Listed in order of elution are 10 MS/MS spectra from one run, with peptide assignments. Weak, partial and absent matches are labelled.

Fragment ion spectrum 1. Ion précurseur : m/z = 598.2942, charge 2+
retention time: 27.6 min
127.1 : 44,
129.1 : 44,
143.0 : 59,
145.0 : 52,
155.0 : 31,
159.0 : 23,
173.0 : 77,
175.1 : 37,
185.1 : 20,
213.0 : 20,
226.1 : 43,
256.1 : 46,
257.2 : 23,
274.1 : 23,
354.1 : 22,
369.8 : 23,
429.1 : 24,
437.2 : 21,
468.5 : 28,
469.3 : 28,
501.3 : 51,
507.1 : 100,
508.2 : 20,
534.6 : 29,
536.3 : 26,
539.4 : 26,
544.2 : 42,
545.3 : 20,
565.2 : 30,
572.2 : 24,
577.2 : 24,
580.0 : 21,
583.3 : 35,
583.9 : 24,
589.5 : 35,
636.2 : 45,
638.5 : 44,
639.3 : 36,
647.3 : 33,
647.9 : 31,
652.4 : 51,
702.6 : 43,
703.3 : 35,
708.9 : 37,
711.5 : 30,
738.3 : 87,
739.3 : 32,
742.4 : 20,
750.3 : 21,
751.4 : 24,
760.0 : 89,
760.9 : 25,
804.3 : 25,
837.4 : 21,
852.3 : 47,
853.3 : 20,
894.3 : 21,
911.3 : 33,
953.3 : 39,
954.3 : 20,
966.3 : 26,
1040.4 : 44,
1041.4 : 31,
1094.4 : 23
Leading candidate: GPSTNSDVYVR selected as M+1 (very strong)
Calculated mass: 1193.5677 Da; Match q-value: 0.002
Annotated peaks:
m/z 738.3: y6+
m/z 852.3: y7+
m/z 256.1: y2-H2O+
m/z 1040.4: y9+
m/z 127.1: a2+
m/z 544.2: b6+
m/z 953.3: y8+
m/z 175.1: y1+
m/z 739.3: y6+ M+1
m/z 1041.4: y9+ M+1
m/z 155.0: b2+
m/z 536.3: y4+
m/z 429.1: a5+
m/z 274.1: y2+
m/z 369.8: y6++
m/z 437.2: y3+
m/z 954.3: y8+ M+1
m/z 853.3: y7+ M+1
m/z 545.3: b6+ M+1

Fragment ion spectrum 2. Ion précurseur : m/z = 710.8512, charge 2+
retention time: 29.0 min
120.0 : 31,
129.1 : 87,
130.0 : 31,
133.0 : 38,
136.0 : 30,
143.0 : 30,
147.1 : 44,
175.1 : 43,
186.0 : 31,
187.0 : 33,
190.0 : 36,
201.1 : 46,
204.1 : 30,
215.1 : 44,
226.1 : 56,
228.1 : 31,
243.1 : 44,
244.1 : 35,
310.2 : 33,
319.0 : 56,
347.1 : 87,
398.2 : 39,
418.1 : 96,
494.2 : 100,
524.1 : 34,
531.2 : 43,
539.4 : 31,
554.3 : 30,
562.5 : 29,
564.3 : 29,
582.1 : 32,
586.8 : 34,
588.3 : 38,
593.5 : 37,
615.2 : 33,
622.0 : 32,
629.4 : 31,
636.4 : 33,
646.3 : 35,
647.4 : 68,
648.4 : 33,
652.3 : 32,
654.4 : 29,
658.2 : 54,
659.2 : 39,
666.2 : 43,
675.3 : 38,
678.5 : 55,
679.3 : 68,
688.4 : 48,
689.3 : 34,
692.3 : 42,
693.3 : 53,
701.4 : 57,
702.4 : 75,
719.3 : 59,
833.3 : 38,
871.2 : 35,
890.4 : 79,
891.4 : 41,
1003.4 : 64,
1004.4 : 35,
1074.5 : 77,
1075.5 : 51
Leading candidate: [+57.0215]-C[+57.0215]EALGNPKPSYK (moderate); else C[+57.0215]E[+57.0215]ALGNPKPSYK (very weak)
These differ only in where the modification sits.
Annotated peaks under the best match:
m/z 494.2: y4+
m/z 418.1: b3+
m/z 347.1: b2+
m/z 890.4: y8+
m/z 1074.5: y10+
m/z 1003.4: y9+
m/z 719.3: y6+
m/z 319.0: a2+
m/z 1075.5: y10+ M+1
m/z 147.1: y1+
m/z 531.2: b4+
m/z 891.4: y8+ M+1
m/z 833.3: y7+
m/z 588.3: b5+
m/z 190.0: a1+
m/z 1004.4: y9+ M+1
m/z 310.2: y2+
m/z 136.0: imm(Y)

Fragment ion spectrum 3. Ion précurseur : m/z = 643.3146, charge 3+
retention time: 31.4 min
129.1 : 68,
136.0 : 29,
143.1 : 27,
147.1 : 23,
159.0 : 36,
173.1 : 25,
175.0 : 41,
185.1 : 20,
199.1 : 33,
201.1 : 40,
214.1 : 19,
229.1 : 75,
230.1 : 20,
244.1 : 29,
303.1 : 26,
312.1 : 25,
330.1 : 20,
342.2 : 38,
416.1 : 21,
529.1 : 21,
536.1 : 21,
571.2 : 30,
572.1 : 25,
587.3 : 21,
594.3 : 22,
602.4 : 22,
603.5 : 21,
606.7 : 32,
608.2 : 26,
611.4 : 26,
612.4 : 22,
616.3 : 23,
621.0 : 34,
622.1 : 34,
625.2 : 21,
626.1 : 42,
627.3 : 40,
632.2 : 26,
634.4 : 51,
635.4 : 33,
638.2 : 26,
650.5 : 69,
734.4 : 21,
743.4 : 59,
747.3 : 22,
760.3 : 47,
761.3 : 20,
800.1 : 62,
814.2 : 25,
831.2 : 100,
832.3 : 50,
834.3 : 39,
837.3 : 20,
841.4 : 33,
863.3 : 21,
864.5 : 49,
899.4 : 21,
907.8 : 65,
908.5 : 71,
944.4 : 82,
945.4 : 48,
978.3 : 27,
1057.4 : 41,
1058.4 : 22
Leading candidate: ISELE[+57.0215]SAYDSSEKEKR (moderate)
Annotated peaks:
m/z 650.5: y11++
m/z 907.8: y15++
m/z 800.1: y13++
m/z 743.4: y12++
m/z 864.5: y14++
m/z 175.0: y1+
m/z 201.1: b2+
m/z 606.7: y10++
m/z 571.2: y9++
m/z 136.0: imm(Y)
m/z 978.3: y8+
m/z 303.1: y2+
m/z 611.4: b5-H2O+ or b11-H2O++
m/z 312.1: b3-H2O+
m/z 173.1: a2+
m/z 734.4: y12-H2O++
m/z 863.3: y7+
m/z 330.1: b3+

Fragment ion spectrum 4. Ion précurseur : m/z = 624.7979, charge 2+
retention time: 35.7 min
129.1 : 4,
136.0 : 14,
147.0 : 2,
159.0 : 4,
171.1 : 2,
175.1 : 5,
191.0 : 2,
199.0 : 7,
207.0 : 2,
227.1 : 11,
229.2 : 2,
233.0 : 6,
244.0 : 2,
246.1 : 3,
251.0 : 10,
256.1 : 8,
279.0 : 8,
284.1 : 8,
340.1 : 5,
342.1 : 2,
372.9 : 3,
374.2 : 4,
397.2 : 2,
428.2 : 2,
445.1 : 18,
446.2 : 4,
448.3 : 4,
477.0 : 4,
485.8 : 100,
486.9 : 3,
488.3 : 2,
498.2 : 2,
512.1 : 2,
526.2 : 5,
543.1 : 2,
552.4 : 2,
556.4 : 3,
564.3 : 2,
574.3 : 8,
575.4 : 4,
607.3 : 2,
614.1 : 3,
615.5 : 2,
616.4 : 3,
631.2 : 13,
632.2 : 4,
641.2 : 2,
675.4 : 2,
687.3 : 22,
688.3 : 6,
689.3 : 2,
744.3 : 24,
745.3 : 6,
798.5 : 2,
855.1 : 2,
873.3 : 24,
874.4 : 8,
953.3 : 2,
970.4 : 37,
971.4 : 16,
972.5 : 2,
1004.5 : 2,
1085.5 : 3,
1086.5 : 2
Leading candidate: YDPELE[+57.0215]AQAR (weak); else YDPE[+57.0215]LEAQAR (very weak)
These differ only in where the modification sits.
Annotated peaks under the best match:
m/z 485.8: y8++
m/z 970.4: y8+
m/z 744.3: y6+
m/z 873.3: y7+
m/z 445.1: y4+
m/z 971.4: y8+ M+1
m/z 631.2: y5+
m/z 251.0: a2+
m/z 874.4: y7+ M+1
m/z 279.0: b2+
m/z 745.3: y6+ M+1
m/z 175.1: y1+
m/z 446.2: y4+ M+1
m/z 632.2: y5+ M+1
m/z 374.2: y3+
m/z 614.1: y5-NH3+
m/z 1085.5: y9+
m/z 246.1: y2+
m/z 1086.5: y9+ M+1

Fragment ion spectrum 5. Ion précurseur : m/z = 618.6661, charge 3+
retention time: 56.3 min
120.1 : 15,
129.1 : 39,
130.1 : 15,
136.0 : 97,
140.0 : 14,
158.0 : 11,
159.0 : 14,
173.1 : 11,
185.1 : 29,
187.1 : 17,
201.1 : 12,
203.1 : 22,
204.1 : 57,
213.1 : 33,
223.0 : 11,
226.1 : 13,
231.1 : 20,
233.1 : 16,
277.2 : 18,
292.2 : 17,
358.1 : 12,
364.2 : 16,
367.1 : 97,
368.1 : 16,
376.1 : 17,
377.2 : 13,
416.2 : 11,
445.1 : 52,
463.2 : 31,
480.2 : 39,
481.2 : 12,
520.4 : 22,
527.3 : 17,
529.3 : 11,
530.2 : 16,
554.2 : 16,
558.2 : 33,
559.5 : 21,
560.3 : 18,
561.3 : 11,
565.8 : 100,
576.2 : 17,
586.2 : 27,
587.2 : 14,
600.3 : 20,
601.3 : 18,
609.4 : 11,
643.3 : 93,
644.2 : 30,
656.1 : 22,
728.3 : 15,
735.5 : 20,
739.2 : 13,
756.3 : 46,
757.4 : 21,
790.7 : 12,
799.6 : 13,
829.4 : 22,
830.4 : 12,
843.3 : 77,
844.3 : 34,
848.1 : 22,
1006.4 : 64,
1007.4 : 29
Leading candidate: ASPQEDDAPLTQALLKR selected as M+1 (very strong)
Calculated mass: 1851.9690 Da; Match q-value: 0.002; Source protein: DZF domain-containing protein (A0A913XAQ4)
Annotated peaks:
m/z 565.8: y15+++
m/z 848.1: y15++
m/z 829.4: y7+
m/z 520.4: y9++
m/z 600.3: y5+
m/z 735.5: y13++
m/z 728.3: y6+
m/z 159.0: b2+
m/z 799.6: y14++
m/z 830.4: y7+ M+1
m/z 529.3: y4+
m/z 416.2: y3+

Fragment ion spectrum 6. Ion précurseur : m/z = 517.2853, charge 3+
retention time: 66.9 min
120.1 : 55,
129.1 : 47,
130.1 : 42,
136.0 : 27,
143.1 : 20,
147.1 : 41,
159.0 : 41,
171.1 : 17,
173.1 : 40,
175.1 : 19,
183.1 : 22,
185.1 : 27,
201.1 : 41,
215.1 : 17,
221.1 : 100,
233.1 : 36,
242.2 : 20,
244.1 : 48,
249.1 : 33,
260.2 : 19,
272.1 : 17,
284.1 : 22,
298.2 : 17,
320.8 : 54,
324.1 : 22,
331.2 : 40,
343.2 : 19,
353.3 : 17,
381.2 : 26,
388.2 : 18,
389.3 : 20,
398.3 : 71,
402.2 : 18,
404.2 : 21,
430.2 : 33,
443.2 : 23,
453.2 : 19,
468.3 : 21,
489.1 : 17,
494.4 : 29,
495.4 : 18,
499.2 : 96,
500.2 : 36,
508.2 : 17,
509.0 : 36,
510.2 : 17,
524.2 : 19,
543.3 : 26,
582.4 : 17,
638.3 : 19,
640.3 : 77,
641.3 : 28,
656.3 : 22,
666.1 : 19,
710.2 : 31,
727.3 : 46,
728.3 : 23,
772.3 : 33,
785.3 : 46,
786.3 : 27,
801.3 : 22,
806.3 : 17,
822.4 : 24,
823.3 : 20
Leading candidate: AEE[+57.0215]HWLSPLVALK (weak); else AEEH[+57.0215]WLSPLVALK (very weak)
These differ only in where the modification sits.
Annotated peaks under the best match:
m/z 640.3: y6+
m/z 320.8: y6++
m/z 727.3: y7+
m/z 147.1: y1+
m/z 159.0: imm(W)
m/z 201.1: b2+
m/z 331.2: y3+
m/z 173.1: a2+
m/z 430.2: y4+
m/z 710.2: b5+
m/z 641.3: y6+ M+1
m/z 543.3: y5+
m/z 728.3: y7+ M+1
m/z 260.2: y2+
m/z 524.2: b4+
m/z 582.4: y10++
m/z 272.1: y5++

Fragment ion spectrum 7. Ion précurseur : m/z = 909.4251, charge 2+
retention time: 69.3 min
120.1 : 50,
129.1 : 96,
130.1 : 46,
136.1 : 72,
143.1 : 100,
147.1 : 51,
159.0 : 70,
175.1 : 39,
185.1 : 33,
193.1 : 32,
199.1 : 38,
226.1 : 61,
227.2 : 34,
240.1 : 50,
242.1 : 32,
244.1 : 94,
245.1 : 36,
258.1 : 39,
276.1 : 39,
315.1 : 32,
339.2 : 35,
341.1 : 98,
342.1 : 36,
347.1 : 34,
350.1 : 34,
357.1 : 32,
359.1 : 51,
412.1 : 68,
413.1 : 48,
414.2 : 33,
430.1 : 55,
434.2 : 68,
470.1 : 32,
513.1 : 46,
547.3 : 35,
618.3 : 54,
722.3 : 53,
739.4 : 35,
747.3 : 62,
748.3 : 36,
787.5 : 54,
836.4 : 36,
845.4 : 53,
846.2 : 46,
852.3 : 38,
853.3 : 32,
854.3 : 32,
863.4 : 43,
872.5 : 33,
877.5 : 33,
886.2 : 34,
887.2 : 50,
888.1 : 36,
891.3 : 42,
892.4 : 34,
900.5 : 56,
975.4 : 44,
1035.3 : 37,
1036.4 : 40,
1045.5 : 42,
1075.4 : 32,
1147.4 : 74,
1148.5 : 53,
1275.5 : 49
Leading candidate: ENDALQD[+57.0215]EVEALSAEK (weak); else ENDALQDE[+57.0215]VEALSAEK (very weak)
These differ only in where the modification sits.
Annotated peaks under the best match:
m/z 341.1: b3-H2O+
m/z 244.1: b2+
m/z 1147.4: y10+
m/z 412.1: b4-H2O+
m/z 434.2: y4+
m/z 747.3: y7+
m/z 226.1: b2-H2O+
m/z 900.5: precursor-H2O++
m/z 430.1: b4+
m/z 618.3: y6+
m/z 1148.5: y10+ M+1
m/z 147.1: y1+
m/z 359.1: b3+
m/z 1275.5: y11+
m/z 975.4: y9+
m/z 276.1: y2+
m/z 748.3: y7+ M+1
m/z 547.3: y5+
m/z 347.1: y3+

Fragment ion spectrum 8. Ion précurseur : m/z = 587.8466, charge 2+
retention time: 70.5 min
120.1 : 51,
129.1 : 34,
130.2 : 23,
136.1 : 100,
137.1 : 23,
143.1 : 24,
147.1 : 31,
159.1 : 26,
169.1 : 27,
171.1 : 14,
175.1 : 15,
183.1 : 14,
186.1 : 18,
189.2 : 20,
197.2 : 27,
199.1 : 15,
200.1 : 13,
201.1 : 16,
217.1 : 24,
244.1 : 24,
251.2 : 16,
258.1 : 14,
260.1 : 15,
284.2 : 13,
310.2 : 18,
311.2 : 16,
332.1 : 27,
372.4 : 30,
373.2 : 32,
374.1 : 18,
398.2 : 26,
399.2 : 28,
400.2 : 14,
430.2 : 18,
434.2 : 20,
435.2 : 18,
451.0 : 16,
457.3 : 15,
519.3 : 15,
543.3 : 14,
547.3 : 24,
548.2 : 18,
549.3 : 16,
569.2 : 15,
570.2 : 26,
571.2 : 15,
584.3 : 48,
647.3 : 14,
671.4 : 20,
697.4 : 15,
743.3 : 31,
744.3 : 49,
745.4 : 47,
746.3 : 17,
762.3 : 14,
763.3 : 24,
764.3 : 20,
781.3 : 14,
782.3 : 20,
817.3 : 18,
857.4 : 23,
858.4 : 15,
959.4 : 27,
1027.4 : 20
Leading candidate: FGLE[+57.0215]QIGLIK (very weak); else [+57.0215]-FGLEQIGLIK (very weak)
These differ only in where the modification sits.
Annotated peaks under the best match:
m/z 129.1: y1-H2O+
m/z 373.2: y3+
m/z 147.1: y1+
m/z 857.4: y7+
m/z 1027.4: y9+
m/z 671.4: y6+
m/z 430.2: y4+
m/z 260.1: y2+
m/z 858.4: y7+ M+1
m/z 543.3: y5+

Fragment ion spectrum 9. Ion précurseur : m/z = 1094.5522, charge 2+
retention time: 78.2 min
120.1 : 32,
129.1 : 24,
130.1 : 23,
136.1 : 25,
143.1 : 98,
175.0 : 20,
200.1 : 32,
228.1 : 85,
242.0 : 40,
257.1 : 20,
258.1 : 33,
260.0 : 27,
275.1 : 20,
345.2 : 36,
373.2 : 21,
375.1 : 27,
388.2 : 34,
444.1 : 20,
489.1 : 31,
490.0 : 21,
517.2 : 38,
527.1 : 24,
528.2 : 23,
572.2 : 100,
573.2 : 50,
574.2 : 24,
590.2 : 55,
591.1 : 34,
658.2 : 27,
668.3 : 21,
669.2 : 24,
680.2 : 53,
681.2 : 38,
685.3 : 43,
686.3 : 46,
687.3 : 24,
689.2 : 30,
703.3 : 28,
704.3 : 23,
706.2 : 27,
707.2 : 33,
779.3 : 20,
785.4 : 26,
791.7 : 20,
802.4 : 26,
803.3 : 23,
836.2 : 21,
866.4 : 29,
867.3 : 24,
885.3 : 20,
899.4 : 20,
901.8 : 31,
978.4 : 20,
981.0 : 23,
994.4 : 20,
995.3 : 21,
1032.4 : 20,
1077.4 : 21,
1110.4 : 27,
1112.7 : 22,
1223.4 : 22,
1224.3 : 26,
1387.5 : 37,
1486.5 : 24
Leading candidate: [+57.0215]-LGFNTLVYNDQSVYEIQK (moderate)
Annotated peaks:
m/z 572.2: b5-H2O+
m/z 143.1: a1+
m/z 228.1: b2+
m/z 590.2: b5+
m/z 680.2: y5+
m/z 573.2: b5-H2O+ M+1
m/z 686.3: b6-NH3+
m/z 685.3: b6-H2O+
m/z 517.2: y4+
m/z 388.2: y3+
m/z 258.1: y2-NH3+
m/z 200.1: a2+
m/z 120.1: imm(F)
m/z 489.1: b4+
m/z 866.4: y7+
m/z 703.3: b6+
m/z 375.1: b3+
m/z 802.4: b7+
m/z 785.4: b7-NH3+
m/z 136.1: imm(Y)
m/z 687.3: b6-NH3+ M+1
m/z 981.0: y16++
m/z 1223.4: y10+
m/z 275.1: y2+
m/z 779.3: y6+
m/z 257.1: y2-H2O+
m/z 994.4: y8+

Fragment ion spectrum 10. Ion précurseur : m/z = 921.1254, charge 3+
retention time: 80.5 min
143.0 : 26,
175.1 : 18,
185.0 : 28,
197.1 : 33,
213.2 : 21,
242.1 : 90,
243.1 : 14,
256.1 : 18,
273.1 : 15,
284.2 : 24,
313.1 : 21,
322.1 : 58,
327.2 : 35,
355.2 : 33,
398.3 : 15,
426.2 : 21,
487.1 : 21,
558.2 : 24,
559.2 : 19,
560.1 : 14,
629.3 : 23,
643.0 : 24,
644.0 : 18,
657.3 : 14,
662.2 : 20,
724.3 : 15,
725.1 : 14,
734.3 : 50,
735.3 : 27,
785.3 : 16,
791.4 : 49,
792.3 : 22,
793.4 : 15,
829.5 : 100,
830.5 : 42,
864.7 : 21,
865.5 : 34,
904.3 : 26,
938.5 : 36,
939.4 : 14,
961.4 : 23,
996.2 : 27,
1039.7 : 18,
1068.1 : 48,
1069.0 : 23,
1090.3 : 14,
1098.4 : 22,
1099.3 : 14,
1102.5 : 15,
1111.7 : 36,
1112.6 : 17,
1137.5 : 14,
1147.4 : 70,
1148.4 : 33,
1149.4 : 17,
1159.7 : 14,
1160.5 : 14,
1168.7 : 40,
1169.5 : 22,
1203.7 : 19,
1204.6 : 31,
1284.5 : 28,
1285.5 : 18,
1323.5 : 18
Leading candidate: AAVLANSGSDFAPIYHGEGIPSID[+57.0215]FR (weak); else AAVLANSGSDFAPIYHGE[+57.0215]GIPSIDFR (very weak)
These differ only in where the modification sits.
Annotated peaks under the best match:
m/z 829.5: y14++
m/z 242.1: b3+
m/z 1147.4: y10+
m/z 322.1: y2+
m/z 791.4: y6+
m/z 1068.1: y19++
m/z 1168.7: y21++
m/z 938.5: y16++
m/z 1111.7: y20++
m/z 327.2: a4+
m/z 355.2: b4+
m/z 1148.4: y10+ M+1
m/z 1284.5: y11+
m/z 996.2: y17++
m/z 143.0: b2+
m/z 643.0: y11++
m/z 961.4: y8+
m/z 792.3: y6+ M+1
m/z 426.2: b5+
m/z 175.1: y1+
m/z 1039.7: y18++
m/z 1285.5: y11+ M+1
m/z 724.3: y12++
m/z 398.3: a5+
m/z 1102.5: y20-H2O++

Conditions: The sample was sourced from Exaiptasia diaphana. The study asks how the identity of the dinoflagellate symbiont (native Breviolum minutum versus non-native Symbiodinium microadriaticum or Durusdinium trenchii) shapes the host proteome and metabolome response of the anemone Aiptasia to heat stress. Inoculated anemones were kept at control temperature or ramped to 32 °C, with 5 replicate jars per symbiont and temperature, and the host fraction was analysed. Recorded for this sample: material: host tissue fraction (symbionts removed). Cleavage enzyme: trypsin. Instrument: Orbitrap Fusion Lumos; fragmentation: HCD. Low-resolution MS/MS; allow 0.5 m/z on fragment masses.